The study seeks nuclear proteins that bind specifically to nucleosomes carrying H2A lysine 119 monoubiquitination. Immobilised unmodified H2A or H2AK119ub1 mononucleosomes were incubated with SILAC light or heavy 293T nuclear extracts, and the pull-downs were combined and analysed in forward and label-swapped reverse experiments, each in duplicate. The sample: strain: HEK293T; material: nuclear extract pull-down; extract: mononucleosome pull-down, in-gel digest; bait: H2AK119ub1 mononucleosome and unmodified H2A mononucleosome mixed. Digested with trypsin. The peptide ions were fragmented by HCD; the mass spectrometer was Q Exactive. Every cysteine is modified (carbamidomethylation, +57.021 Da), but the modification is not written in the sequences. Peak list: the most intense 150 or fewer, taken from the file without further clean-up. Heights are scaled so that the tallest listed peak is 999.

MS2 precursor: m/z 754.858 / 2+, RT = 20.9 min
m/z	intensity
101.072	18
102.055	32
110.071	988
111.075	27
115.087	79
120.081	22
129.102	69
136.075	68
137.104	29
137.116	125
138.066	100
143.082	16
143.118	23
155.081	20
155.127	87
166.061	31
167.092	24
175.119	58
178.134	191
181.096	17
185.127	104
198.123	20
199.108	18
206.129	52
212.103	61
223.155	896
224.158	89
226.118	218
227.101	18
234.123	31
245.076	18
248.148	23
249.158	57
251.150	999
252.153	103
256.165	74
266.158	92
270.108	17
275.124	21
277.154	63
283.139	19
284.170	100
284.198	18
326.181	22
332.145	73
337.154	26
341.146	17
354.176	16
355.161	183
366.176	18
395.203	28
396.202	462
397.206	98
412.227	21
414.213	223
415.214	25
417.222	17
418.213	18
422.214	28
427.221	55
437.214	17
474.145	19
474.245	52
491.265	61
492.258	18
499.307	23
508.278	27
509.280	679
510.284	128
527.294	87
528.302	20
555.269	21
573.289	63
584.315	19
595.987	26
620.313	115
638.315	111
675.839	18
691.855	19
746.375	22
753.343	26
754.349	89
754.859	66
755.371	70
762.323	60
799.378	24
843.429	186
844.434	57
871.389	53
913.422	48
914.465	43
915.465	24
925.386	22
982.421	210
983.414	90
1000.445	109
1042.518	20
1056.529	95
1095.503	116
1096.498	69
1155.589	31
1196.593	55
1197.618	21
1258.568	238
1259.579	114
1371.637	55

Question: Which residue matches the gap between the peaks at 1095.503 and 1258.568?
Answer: The spacing comes out at 163.065. That corresponds to tyrosine (Y), residue mass 163.063.

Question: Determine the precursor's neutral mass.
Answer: Using (m/z − 1.00728) × 2, the mass is 1507.701 Da.

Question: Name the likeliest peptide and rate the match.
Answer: HLYIGGDDEPQEK[+8.0142] (0.99)

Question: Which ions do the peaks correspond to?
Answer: 155.127 y1 +K[+8.0142], 284.170 y2 +E, 412.227 y3 +Q, 509.280 y4 +P, 638.315 y5 +E, 925.386 y8 +GDD, 982.421 y9 +G, 1095.503 y10 +I, 1258.568 y11 +Y, 1371.637 y12 +L, 251.150 b2 +HL, 414.213 b3 +Y, 527.294 b4 +I, 584.315 b5 +G, 871.389 b8 +GDD, 1000.445 b9 +E, 137.116 y1-18, 266.158 y2-18, 395.203 y3-17, 491.265 y4-18, 492.258 y4-17, 620.313 y5-18, 396.202 b3-18, 223.155 a2, 754.859 precursor(2+), 198.123 PQ-28 internal, 199.108 EP-28 internal, 226.118 PQ internal, 227.101 EP internal, 245.076 DE internal, 249.158 LY-28 internal, 277.154 LY internal, 355.161 EPQ internal, 101.072 Imm-Q, 102.055 Imm-E, 110.071 Imm-H, 136.075 Imm-Y, 111.075 Imm-H iso1, 224.158 a2 iso1, 252.153 b2 iso1, 397.206 b3-18 iso1, 415.214 b3 iso1, 510.284 y4 iso1, 528.302 b4 iso1, 1096.498 y10 iso1, 1259.579 y11 iso1

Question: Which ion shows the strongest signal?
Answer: For m/z 251.150, the assignment is b2: the first 2 residues (HL), charge 1+.